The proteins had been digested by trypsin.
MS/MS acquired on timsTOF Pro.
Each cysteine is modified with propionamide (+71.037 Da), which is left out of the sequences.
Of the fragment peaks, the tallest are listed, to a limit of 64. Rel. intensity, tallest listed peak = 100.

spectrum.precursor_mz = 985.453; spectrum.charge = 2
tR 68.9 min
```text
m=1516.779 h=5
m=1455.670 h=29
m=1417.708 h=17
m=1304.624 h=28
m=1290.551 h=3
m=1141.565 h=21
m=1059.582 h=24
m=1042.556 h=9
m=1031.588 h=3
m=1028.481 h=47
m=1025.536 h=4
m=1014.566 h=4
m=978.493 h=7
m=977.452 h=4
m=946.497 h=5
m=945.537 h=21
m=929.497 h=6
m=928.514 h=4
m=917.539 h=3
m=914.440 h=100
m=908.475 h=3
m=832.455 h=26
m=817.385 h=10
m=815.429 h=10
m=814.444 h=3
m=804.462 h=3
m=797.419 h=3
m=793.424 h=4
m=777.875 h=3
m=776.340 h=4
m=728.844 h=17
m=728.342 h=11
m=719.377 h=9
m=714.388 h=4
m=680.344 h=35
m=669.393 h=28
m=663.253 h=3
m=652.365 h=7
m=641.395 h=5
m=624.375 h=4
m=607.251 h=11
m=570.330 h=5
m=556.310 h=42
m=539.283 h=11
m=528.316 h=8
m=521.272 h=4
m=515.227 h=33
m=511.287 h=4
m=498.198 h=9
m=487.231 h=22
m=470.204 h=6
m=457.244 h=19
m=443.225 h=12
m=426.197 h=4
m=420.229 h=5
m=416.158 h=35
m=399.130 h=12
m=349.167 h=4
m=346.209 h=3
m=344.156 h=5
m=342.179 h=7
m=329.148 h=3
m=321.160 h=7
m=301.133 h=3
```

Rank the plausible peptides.
WNDVPCNYNLPYVCK, probability 99%

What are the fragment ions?
y5: 680.344
b3: 416.158
b4: 515.227
y11: 1455.670
a4: 487.231
y11(2+) iso1: 728.844
b3-NH3: 399.130
y11(2+): 728.342
b4-NH3: 498.198
y2: 321.160
y3: 420.229
int. NDVP: 426.197
y6: 793.424
int. PCNYNL: 776.340
b2: 301.133
b10: 1290.551
int. PCNYN: 663.253
int. NDV: 329.148
y12(2+): 777.875

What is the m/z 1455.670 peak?
The ion y11 accounts for m/z 1455.670: the last 11 residues (PCNYNLPYVCK), charge 1+.